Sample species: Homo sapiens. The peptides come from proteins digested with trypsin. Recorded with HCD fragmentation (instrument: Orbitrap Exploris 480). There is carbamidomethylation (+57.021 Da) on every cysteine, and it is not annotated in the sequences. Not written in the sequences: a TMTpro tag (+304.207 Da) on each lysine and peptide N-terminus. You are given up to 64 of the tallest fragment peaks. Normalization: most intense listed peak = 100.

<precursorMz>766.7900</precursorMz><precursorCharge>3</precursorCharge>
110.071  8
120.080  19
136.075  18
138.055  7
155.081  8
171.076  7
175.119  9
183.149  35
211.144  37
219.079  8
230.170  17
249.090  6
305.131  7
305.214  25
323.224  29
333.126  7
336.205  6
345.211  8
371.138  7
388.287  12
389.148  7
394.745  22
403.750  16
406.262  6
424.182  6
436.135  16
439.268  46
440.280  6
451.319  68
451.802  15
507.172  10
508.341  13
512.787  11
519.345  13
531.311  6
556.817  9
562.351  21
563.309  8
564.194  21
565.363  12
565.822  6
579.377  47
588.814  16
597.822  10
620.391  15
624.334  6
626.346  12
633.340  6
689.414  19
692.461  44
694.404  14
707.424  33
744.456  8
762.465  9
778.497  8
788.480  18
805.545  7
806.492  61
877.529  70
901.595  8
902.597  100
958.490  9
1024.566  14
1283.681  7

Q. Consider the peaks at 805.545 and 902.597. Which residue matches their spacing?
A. The step is 97.052; proline (P) has residue mass 97.053 and matches it.

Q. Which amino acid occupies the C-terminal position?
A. That is lysine (K).

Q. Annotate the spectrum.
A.
451.319	y1
579.377	y2
692.461	y3
805.545	y4
902.597	y5
451.802	y5++
508.341	y6++
406.262	b1
519.345	b2
620.391	b3
707.424	b4
806.492	b5
877.529	b6
1024.566	b7
1283.681	b10
562.351	y2-NH3
689.414	b4-H2O
788.480	b5-H2O
778.497	a5
183.149	int LP-CO
211.144	int LP
219.079	int AM[Oxidation]
249.090	int M[Oxidation]T
305.214	intact tag

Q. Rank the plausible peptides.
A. TITSVAM[Oxidation]TSALPIIQK
ID confidence: confident